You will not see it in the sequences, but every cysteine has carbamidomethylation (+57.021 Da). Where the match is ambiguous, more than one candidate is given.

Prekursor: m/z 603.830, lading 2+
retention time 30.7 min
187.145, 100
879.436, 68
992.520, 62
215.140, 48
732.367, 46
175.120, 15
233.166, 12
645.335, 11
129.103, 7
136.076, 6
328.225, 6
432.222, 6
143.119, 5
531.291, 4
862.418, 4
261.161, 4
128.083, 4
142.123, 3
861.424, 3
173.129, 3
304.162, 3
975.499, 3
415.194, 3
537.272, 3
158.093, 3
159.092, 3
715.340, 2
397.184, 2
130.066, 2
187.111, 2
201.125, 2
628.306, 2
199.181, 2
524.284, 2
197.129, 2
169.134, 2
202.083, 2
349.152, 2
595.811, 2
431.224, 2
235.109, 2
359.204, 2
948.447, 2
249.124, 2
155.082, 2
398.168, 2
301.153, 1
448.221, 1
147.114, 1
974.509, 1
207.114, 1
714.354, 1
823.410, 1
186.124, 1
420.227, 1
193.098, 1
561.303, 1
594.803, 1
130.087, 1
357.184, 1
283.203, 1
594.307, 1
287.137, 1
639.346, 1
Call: TIIFSNVQER [0.99]
Chemical formula: C53H87N15O17
Calculated mass: 1205.6404 Da
Explained intensity: 85%
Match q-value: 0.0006
Source protein: Neuronal cell adhesion molecule (NRCAM, Q92823)
Peptide ends: one end was not made by the enzyme
Matched peaks:
* 158.093 = y1-17
* 175.120 = y1
* 187.145 = a2
* 197.129 = b2-18
* 202.083 = int. SN
* 207.114 = int. FS-28
* 215.140 = b2
* 233.166 = int. IF-28
* 235.109 = int. FS
* 261.161 = int. IF
* 287.137 = y2-17
* 301.153 = int. SNV
* 304.162 = y2
* 328.225 = b3
* 349.152 = int. FSN
* 415.194 = y3-17
* 432.222 = y3
* 448.221 = int. FSNV
* 531.291 = y4
* 628.306 = y5-17
* 645.335 = y5
* 714.354 = y6-18
* 715.340 = y6-17
* 732.367 = y6
* 861.424 = y7-18
* 862.418 = y7-17
* 879.436 = y7
* 974.509 = y8-18
* 975.499 = y8-17
* 992.520 = y8

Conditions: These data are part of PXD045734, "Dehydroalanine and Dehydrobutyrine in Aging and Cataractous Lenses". The sample under study is from Homo sapiens. Recorded for this sample: material: lens fiber cells; extract: urea-insoluble fraction. The digestion used trypsin. Fragment spectra were generated by HCD and measured on Q Exactive.